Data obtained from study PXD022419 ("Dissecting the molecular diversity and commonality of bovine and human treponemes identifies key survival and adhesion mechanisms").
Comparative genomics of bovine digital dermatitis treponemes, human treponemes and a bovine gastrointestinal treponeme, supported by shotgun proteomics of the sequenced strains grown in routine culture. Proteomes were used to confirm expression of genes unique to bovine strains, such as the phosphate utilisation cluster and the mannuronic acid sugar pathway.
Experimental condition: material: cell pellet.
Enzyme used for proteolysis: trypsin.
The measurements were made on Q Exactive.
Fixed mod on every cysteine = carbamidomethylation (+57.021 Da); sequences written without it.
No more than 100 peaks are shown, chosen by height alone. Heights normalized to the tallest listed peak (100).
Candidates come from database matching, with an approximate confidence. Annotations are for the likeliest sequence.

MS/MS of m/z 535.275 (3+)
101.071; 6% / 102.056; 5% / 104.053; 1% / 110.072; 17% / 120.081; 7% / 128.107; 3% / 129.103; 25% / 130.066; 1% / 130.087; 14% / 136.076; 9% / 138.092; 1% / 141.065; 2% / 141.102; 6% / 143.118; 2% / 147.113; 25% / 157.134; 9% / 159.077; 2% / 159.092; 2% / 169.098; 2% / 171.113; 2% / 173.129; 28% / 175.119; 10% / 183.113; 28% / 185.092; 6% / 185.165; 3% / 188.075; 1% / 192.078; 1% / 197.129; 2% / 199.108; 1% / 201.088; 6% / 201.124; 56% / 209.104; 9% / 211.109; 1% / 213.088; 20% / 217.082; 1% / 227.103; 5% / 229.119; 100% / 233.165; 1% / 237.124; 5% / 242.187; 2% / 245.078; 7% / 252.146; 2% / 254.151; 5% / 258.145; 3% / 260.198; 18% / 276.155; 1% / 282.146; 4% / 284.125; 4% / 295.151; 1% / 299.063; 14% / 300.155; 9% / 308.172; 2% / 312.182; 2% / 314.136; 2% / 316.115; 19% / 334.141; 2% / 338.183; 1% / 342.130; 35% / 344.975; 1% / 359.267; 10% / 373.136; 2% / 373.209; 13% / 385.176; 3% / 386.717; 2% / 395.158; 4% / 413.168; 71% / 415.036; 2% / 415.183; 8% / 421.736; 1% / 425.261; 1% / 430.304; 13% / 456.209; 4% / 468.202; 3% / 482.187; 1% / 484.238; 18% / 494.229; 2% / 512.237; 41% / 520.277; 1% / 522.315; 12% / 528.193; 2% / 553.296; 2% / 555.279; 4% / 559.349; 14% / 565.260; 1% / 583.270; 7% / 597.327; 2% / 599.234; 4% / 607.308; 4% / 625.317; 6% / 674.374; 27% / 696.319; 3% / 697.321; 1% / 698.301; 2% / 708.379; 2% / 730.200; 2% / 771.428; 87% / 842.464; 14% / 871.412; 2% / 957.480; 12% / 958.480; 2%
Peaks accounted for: 110.072: immonium H | 522.315: y4 | 175.119: y1 | 209.104: b2 | 102.056: immonium E | 282.146: b5-H2O++ | 696.319: b6 | 468.202: b4 | 308.172: b3 | 708.379: y6 | 312.182: y2 | 425.261: y3 | 295.151: y2-NH3 | 697.321: b6 iso1
Assignment: AHVCLDLSGEPLHR
Assignment confidence: fairly confident, 90%
Also possible: none found
Chemical formula: C68H110N22O21S | Calculated mass: 1602.7937 Da | Intensity explained: 7% | Backbone bonds with an ion: 9 of 13 | Observed mass: 1602.803 Da
Probable second peptide in the scan: LDAPDEAVIK, 2+, precursor 535.79. Ions: 147.113: y1 | 229.119: b2 | 260.198: y2 | 300.155: b3 | 359.267: y3 | 430.304: y4 | 512.237: b5 | 559.349: y5 | 674.374: y6 | 771.428: y7 | 842.464: y8